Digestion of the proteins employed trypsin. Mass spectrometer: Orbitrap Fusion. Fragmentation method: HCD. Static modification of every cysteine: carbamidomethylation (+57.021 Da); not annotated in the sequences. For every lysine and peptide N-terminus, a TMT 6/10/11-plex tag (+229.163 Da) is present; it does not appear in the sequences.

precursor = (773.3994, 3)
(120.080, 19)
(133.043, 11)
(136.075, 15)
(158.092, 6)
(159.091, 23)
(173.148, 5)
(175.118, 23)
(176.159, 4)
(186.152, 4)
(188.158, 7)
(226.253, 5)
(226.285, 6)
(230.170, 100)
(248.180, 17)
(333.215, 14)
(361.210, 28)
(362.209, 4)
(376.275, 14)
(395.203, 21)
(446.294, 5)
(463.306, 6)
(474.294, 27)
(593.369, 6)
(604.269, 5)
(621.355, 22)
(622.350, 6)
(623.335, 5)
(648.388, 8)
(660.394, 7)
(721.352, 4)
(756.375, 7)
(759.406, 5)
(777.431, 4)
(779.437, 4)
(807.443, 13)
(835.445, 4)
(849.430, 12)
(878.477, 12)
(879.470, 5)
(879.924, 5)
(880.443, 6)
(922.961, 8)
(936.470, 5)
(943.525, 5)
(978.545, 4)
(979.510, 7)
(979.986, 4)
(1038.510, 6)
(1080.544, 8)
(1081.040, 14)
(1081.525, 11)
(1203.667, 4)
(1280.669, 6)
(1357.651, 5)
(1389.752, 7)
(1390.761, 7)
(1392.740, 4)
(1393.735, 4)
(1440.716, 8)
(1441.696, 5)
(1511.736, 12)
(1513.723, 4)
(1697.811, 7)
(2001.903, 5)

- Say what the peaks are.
  y1 +R: 175.118
y3 +GY: 395.203
y6 +KPE: 978.545
y9 +STN: 1280.669
y10 +C: 1440.716
y11 +A: 1511.736
y11++: 756.375
y12 +W: 1697.811
y12++: 849.430
y13++ +F: 922.961
y14++ +L: 979.510
b1 +M: 361.210
b2 +L: 474.294
b3 +F: 621.355
b4 +W: 807.443
b5 +A: 878.477
b6 +C: 1038.510
y1-NH3: 158.092
y5-NH3: 604.269
a1: 333.215
a2: 446.294
a3: 593.369
immonium F: 120.080
immonium C(cam): 133.043
immonium Y: 136.075
immonium W: 159.091
whole tag: 230.170

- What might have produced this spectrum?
  MLFWACSTNKPEGYR (almost certain)

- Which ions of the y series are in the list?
  y1, y3, y6, y9, y10, y11, y12, y13 and y14.

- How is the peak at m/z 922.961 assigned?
  That peak, m/z 922.961, is y13++: the last 13 residues (FWACSTNKPEGYR), charge 2+.

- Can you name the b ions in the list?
  b1, b2, b3, b4, b5 and b6.

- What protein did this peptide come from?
  FAS-associated factor 2 (FAF2, Q96CS3), residues 206 to 220.